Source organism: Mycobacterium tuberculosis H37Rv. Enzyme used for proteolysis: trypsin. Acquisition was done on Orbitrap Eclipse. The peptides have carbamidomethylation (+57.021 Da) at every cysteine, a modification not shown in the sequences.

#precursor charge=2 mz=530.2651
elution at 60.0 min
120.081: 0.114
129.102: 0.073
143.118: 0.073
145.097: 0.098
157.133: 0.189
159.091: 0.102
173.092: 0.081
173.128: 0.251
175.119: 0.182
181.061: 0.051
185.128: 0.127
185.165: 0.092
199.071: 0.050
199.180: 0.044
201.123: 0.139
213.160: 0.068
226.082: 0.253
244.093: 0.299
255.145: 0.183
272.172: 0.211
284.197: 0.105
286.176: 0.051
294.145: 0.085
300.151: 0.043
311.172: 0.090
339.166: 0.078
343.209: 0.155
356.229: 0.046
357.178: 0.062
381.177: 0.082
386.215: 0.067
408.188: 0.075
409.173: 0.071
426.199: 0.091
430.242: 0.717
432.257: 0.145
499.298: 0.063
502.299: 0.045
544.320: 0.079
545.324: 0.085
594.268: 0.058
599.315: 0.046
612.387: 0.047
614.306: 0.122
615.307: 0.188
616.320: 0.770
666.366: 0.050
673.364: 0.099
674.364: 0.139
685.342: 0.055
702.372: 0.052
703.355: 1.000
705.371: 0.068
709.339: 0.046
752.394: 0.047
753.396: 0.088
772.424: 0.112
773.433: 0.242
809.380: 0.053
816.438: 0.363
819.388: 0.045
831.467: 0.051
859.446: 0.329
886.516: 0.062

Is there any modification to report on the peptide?
No.

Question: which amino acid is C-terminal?
Arginine, written R.

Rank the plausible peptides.
ENLSWSAPR
Certainty: 0.99
Lower-ranked matches: -

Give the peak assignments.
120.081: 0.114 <?>
129.102: 0.073 <?>
143.118: 0.073 <?>
145.097: 0.098 <?>
157.133: 0.189 <?>
159.091: 0.102 <imm W>
173.092: 0.081 <?>
173.128: 0.251 <LS-CO internal>
175.119: 0.182 <y1>
181.061: 0.051 <?>
185.128: 0.127 <?>
185.165: 0.092 <?>
199.071: 0.050 <?>
199.180: 0.044 <?>
201.123: 0.139 <LS internal>
213.160: 0.068 <?>
226.082: 0.253 <b2-H2O>
244.093: 0.299 <b2>
255.145: 0.183 <y2-NH3>
272.172: 0.211 <y2>
284.197: 0.105 <?>
286.176: 0.051 <?>
294.145: 0.085 <?>
300.151: 0.043 <y5-NH3^2>
311.172: 0.090 <?>
339.166: 0.078 <b3-H2O>
343.209: 0.155 <y3>
356.229: 0.046 <?>
357.178: 0.062 <b3>
381.177: 0.082 <?>
386.215: 0.067 <?>
408.188: 0.075 <?>
409.173: 0.071 <?>
426.199: 0.091 <b4-H2O>
430.242: 0.717 <y4>
432.257: 0.145 <?>
499.298: 0.063 <?>
502.299: 0.045 <?>
544.320: 0.079 <?>
545.324: 0.085 <?>
594.268: 0.058 <?>
599.315: 0.046 <?>
612.387: 0.047 <?>
614.306: 0.122 <?>
615.307: 0.188 <?>
616.320: 0.770 <y5>
666.366: 0.050 <?>
673.364: 0.099 <?>
674.364: 0.139 <?>
685.342: 0.055 <y6-H2O>
702.372: 0.052 <?>
703.355: 1.000 <y6>
705.371: 0.068 <?>
709.339: 0.046 <?>
752.394: 0.047 <?>
753.396: 0.088 <?>
772.424: 0.112 <?>
773.433: 0.242 <?>
809.380: 0.053 <?>
816.438: 0.363 <y7>
819.388: 0.045 <?>
831.467: 0.051 <?>
859.446: 0.329 <?>
886.516: 0.062 <?>

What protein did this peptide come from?
Pup deamidase/depupylase (dop, P9WNU9), residues 379 to 387.

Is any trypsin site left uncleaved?
Zero missed sites.

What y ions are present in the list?
y1, y2, y3, y4, y5, y6 and y7.

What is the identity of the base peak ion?
The identity of the m/z 703.355 peak is y6: the last 6 residues (SWSAPR), charge 1+.